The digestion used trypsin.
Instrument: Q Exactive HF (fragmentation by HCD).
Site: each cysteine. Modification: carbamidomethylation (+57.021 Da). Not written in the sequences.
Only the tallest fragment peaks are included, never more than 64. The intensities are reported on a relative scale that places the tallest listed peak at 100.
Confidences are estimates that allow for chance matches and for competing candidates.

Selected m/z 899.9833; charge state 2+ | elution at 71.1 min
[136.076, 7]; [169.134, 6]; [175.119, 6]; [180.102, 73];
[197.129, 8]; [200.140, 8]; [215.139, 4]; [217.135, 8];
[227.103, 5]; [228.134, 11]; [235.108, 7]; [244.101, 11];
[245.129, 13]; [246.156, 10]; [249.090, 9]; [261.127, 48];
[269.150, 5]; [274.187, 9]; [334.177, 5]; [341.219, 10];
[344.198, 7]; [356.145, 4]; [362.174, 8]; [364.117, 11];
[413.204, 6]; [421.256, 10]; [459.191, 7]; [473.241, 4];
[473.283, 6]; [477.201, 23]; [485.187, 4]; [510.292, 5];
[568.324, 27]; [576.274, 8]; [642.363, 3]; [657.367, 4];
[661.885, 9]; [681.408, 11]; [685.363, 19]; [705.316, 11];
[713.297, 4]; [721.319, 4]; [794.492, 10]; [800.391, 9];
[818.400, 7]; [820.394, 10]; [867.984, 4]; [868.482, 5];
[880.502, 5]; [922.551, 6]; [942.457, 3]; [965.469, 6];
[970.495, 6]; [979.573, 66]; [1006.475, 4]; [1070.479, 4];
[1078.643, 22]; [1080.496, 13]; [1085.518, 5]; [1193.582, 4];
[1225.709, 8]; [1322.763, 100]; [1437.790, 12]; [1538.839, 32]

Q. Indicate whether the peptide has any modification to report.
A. Yes. To report: oxidation on M2.

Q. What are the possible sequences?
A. IM[Oxidation]TDPFVGQLIFFRV (99%)

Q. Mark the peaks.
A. {"274.19": "y2 +RV", "421.26": "y3 +F", "568.32": "y4 +F", "681.41": "y5 +I", "794.49": "y6 +L", "922.55": "y7 +Q", "979.57": "y8 +G", "1078.64": "y9 +V", "1225.71": "y10 +F", "1322.76": "y11 +P", "661.89": "y11++", "1437.79": "y12 +D", "1538.84": "y13 +T", "261.13": "b2 +IM[Oxidation]", "362.17": "b3 +T", "477.20": "b4 +D", "721.32": "b6 +PF", "820.39": "b7 +V", "197.13": "b2-CH4SO", "413.20": "b4-CH4SO", "459.19": "b4-H2O", "334.18": "a3", "867.98": "parent-CH4SO++", "217.14": "int. PF-CO", "245.13": "int. PF", "249.09": "int. M[Oxidation]T", "344.20": "int. PFV", "364.12": "int. M[Oxidation]TD", "642.36": "int. PFVGQL", "868.48": "parent-CH4SO++ isotope"}